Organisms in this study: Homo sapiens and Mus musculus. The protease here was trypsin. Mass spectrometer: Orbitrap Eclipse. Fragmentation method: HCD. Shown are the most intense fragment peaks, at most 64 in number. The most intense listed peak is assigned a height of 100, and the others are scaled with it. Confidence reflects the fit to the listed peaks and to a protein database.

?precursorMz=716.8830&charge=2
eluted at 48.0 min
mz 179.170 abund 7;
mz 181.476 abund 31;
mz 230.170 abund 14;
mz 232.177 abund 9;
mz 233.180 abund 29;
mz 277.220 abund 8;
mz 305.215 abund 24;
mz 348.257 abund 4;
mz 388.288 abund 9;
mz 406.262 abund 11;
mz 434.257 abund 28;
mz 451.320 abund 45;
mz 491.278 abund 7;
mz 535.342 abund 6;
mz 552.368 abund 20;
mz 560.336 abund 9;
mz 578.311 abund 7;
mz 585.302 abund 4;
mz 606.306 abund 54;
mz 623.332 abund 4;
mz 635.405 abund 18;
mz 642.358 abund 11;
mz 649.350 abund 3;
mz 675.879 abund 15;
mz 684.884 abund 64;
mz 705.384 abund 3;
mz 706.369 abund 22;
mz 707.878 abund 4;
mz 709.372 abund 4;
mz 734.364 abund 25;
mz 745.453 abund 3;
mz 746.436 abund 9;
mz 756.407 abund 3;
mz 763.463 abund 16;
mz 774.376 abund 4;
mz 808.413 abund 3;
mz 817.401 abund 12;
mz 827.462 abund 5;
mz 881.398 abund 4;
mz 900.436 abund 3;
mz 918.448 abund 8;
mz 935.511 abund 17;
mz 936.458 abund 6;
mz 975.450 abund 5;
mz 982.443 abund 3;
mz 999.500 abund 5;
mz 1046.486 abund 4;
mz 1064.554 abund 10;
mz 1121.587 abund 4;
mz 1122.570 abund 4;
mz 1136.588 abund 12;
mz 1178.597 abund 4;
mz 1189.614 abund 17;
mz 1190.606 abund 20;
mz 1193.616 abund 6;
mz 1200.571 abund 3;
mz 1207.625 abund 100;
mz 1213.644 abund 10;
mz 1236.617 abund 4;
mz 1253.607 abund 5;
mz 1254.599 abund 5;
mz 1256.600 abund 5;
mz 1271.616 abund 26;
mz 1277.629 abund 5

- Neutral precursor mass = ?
  Applying (m/z − 1.00728) × 2 yields 1431.751 Da.

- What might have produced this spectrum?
  1. [TMTpro]-EGDQM[Oxidation]TK[TMTpro] [99%]

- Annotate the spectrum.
  451.320 y1, 552.368 y2, 827.462 y4, 434.257 b1, 491.278 b2, 606.306 b3, 734.364 b4, 881.398 b5, 982.443 b6, 535.342 y2-NH3, 635.405 y3-CH4SO, 763.463 y4-CH4SO, 935.511 y6-CH4SO, 817.401 b5-CH4SO, 918.448 b6-CH4SO, 406.262 a1, 578.311 a3, 706.369 a4, 684.884 p-CH4SO^2, 707.878 p-H2O^2, 305.215 intact tag

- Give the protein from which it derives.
  Acyl-coenzyme A thioesterase 11 (Acot11, Q8VHQ9, Mus musculus), residues 537 to 543.